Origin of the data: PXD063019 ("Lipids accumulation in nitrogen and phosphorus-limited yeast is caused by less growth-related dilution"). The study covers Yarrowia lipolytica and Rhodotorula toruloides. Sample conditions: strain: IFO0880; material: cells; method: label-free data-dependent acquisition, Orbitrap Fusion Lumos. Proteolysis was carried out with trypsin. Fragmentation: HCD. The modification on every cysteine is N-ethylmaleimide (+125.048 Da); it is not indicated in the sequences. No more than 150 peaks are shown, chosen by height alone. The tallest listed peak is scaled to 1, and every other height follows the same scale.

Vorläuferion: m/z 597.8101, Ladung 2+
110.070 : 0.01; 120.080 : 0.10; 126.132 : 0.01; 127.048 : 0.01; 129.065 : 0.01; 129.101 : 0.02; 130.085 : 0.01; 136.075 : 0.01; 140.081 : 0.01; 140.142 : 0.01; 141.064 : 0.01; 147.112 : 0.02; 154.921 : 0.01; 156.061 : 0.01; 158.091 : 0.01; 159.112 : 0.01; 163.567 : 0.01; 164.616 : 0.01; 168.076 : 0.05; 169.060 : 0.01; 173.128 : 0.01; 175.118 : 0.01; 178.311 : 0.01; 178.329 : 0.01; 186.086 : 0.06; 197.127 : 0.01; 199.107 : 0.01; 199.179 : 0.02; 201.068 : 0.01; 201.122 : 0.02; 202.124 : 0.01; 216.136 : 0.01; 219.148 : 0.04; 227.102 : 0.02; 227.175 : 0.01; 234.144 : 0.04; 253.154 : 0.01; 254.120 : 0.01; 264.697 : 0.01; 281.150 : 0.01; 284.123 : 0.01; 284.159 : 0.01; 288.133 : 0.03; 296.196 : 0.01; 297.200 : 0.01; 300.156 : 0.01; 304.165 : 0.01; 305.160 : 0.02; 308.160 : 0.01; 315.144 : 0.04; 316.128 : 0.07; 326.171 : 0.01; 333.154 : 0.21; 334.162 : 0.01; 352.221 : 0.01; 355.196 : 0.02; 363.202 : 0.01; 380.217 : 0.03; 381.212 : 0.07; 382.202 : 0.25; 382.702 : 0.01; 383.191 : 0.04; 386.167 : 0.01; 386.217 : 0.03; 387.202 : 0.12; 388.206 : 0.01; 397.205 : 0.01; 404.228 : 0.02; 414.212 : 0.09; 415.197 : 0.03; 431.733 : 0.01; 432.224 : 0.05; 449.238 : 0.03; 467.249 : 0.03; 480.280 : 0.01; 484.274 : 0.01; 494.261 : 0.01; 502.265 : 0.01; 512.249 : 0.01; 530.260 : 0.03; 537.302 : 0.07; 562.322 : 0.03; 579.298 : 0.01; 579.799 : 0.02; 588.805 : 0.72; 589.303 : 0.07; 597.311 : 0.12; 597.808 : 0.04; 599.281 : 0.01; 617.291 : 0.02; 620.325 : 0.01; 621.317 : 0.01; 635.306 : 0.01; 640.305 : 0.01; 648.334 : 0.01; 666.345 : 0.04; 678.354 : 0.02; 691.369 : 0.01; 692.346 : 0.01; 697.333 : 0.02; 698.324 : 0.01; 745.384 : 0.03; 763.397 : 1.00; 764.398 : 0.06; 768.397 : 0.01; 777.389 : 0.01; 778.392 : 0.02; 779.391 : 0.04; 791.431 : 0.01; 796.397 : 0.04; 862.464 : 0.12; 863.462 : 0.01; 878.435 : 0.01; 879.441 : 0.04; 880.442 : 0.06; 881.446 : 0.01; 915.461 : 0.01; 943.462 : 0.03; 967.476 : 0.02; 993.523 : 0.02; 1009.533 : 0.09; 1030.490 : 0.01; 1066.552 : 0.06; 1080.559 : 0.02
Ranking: {"QGFVPEGVFSK": "firm, 99%"}
Precursor error: -2.0 ppm
Matched intensity: 76%
Cleavages seen: 10 of 10
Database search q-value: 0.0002
Protein match: Glutathione S-transferase (AAT19DRAFT_8431, A0A2T0AH77)
Organism: Rhodotorula toruloides
Precursor neutral mass: 1193.606 Da
Residues the ladder does not order: none
Peaks accounted for: 763.397: y7 | 588.805: precursor-H2O^2 | 382.202: y7^2 | 333.154: b3 | 862.464: y8 | 120.080: immonium F | 414.212: b4-H2O | 1009.533: y9 | 589.303: precursor-H2O^2 isotope | 381.212: y3 | 316.128: b3-NH3 | 537.302: y5 | 186.086: b2 | 764.398: y7 isotope | 1066.552: y10 | 168.076: b2-H2O | 432.224: b4 | 234.144: y2 | 315.144: b3-H2O | 666.345: y6 | 597.808: precursor^2 | 796.397: b8-H2O | 383.191: internal VPEG | 530.260: internal PEGVF | 745.384: y7-H2O | 415.197: b4-NH3 | 943.462: b9-H2O | 147.112: y1 | 404.228: a4 | 617.291: internal PEGVFS | 129.101: y1-H2O | 697.333: b7-H2O | 227.102: internal PE | 305.160: a3 | 158.091: a2 | 326.171: internal VPE | 284.123: internal PEG | 863.462: y8 isotope | 130.085: y1-NH3 | 169.060: b2-NH3 | 648.334: y6-H2O | 1030.490: b10-H2O | 512.249: b5-NH3 | 382.702: y7^2 isotope | 480.280: y4 | 363.202: y3-H2O | 308.160: internal VPE-H2O | 304.165: internal GFV | 640.305: b6-H2O | 216.136: y2-H2O | 431.733: y8^2 | 199.107: internal PE-CO | 197.127: internal VP